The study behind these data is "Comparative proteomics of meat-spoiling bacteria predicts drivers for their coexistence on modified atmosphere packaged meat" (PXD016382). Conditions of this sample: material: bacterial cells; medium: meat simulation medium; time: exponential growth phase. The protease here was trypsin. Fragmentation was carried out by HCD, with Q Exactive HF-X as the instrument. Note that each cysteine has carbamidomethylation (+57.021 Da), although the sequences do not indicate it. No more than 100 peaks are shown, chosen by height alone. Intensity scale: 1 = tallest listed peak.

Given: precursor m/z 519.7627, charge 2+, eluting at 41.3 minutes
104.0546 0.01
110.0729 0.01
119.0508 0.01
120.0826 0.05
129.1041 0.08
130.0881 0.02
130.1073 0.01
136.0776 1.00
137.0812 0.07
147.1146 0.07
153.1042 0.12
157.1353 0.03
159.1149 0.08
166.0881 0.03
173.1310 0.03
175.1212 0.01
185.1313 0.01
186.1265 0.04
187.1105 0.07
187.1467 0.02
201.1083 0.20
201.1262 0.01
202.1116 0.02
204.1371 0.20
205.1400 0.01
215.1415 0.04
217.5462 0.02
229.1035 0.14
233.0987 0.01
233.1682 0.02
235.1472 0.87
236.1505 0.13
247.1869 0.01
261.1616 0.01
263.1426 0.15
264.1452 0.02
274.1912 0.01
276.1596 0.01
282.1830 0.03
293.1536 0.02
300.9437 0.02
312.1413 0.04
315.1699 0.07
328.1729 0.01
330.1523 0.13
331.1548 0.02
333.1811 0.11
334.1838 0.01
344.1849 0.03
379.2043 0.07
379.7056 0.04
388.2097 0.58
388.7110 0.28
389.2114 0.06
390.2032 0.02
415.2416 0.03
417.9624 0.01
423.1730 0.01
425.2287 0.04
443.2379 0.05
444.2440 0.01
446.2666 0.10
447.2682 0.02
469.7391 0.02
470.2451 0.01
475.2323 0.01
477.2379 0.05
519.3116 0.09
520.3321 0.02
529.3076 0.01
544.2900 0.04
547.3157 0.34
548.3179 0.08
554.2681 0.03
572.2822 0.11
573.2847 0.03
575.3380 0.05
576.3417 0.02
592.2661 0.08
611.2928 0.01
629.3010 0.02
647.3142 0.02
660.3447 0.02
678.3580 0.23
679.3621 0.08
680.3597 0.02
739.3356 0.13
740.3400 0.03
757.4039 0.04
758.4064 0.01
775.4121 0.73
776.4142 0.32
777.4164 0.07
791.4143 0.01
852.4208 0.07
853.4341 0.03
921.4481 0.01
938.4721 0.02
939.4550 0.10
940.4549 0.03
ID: VSLFDSNEK
Reliability: strong, 90%
Modifications: none
Chemical formula: C45H71N11O17
Calculated monoisotopic mass: 1037.5029 Da
Precursor error: +7.6 ppm
Explained intensity: 11%
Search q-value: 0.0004
Taxon: Carnobacterium divergens
Neutral mass: 1037.511 Da
Order not fixed by the main ion series: none
Fragment annotation: y1 147.11; y2 276.16; y3 390.20; y4 477.24; y5 592.27; y6 739.34; y7 852.42; y8 939.46; b2 187.11; y1-18 129.10; y1-17 130.09; y8-18 921.45; b3-18 282.18; b5-18 544.29; a2 159.11; immonium F 120.08; y1-18 isotope 130.11; y6 isotope 740.34; y8 isotope 940.45
Probable second peptide in the scan: VYPMTLEGK, 2+, precursor 519.28. Ions: y2 204.14; b2 263.14; y3 333.18; y4 446.27; y5 547.32; y6 678.36; y7 775.41; y8 938.47